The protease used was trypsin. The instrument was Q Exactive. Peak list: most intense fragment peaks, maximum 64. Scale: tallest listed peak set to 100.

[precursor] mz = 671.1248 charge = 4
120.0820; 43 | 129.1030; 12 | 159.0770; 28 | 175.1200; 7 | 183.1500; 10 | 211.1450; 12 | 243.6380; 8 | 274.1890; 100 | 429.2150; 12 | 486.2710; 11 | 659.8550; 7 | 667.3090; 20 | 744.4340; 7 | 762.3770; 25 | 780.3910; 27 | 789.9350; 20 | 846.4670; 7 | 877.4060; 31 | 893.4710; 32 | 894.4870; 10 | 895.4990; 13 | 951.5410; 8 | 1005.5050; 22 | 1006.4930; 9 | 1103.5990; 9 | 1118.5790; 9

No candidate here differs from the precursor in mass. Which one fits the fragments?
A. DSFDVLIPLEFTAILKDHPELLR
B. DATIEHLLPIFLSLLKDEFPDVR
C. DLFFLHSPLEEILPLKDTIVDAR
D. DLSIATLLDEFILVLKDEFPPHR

Final answer: B, DATIEHLLPIFLSLLKDEFPDVR. How many b and y ions match? 1 for A, 16 for B, 1 for C and 1 for D.

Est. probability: 99%
Fragment assignments: 120.0820 -> immonium F; 159.0770 -> a2; 175.1200 -> y1; 183.1500 -> LP-28 internal; 211.1450 -> LP internal; 243.6380 -> y4(2+); 274.1890 -> y2; 486.2710 -> y4; 659.8550 -> y11(2+); 667.3090 -> b6; 762.3770 -> y6; 780.3910 -> b7; 789.9350 -> y13(2+); 846.4670 -> y14(2+); 877.4060 -> y7; 893.4710 -> b8; 894.4870 -> precursor(3+); 951.5410 -> y16(2+); 1005.5050 -> y8; 1103.5990 -> b10; 1118.5790 -> y9